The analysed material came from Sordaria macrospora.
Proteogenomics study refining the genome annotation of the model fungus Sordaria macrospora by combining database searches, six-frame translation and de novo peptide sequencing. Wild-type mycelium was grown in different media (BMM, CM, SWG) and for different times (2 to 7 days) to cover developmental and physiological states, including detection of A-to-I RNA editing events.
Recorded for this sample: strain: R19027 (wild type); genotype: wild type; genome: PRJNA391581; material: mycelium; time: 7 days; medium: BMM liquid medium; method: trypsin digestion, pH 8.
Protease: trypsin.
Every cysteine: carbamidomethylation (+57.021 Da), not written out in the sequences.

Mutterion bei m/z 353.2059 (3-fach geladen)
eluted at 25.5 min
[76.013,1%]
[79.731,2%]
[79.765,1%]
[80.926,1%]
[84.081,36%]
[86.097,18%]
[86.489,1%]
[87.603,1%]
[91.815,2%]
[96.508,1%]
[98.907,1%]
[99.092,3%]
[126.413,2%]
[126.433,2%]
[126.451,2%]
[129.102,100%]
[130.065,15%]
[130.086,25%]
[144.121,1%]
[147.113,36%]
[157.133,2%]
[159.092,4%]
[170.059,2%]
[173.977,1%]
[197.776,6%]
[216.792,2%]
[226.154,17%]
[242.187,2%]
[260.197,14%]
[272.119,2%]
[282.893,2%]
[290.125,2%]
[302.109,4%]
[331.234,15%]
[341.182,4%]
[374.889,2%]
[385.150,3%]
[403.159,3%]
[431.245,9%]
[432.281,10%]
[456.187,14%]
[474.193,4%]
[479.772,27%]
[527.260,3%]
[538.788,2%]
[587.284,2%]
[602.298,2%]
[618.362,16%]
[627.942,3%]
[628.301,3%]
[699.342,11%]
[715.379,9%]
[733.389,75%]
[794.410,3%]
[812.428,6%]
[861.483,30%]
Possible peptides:
* VPKDWTALK (prob. 99%)
Mods: none; Molecular formula: C50H80N12O13; Calculated mass: 1056.5968 Da; Mass error: -0.9 ppm; Share of listed intensity explained: 83%; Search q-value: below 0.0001; From protein: Glucose-methanol-choline oxidoreductase N-terminal domain-containing protein (SMACR_05626, A0A8S8ZNN4); Position in protein: 407-415; Protein's organism: Sordaria macrospora; Observed mass: 1056.596 Da
Fragment assignments: K-NH3 immonium = 84.08; L/I immonium = 86.10; y1-H2O = 129.10; y1-NH3 = 130.09; y1 = 147.11; W immonium = 159.09; internal PK = 226.15; y2-H2O = 242.19; y2 = 260.20; y3 = 331.23; internal PKD = 341.18; internal DWT-H2O = 385.15; internal DWT = 403.16; y7++ = 431.25; y4 = 432.28; y8++ = 479.77; internal PKDW = 527.26; y5 = 618.36; internal PKDWTA = 699.34; y6-H2O = 715.38; y6 = 733.39; y7 = 861.48